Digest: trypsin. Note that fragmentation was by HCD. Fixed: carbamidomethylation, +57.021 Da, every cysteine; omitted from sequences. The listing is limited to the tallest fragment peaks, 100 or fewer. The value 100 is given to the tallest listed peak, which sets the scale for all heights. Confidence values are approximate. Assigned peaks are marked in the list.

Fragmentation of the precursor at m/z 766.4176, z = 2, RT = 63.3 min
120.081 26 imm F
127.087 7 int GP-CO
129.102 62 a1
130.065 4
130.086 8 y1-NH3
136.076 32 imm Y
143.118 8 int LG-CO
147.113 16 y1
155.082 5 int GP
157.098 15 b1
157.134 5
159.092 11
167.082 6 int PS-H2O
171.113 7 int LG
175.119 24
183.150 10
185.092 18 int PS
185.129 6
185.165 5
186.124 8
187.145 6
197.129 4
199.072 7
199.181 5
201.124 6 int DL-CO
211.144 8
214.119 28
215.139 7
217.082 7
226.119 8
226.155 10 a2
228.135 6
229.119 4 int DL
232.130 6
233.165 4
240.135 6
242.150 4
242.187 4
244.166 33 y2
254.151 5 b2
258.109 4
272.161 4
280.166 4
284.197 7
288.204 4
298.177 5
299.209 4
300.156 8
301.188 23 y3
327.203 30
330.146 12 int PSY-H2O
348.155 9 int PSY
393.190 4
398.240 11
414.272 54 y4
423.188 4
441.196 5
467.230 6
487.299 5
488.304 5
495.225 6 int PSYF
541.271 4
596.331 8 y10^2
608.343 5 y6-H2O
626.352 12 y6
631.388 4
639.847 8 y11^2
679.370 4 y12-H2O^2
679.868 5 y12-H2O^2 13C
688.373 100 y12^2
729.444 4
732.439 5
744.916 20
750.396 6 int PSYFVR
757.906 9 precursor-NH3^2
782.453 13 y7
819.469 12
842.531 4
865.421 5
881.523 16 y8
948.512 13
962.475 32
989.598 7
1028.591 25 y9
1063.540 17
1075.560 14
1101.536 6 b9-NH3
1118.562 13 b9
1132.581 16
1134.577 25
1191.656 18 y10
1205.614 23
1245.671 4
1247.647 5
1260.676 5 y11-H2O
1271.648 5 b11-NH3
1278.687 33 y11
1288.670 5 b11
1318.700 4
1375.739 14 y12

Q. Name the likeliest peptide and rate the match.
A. (+43.01)-LPSYFVRPDLGPK
Confidence in the match: confident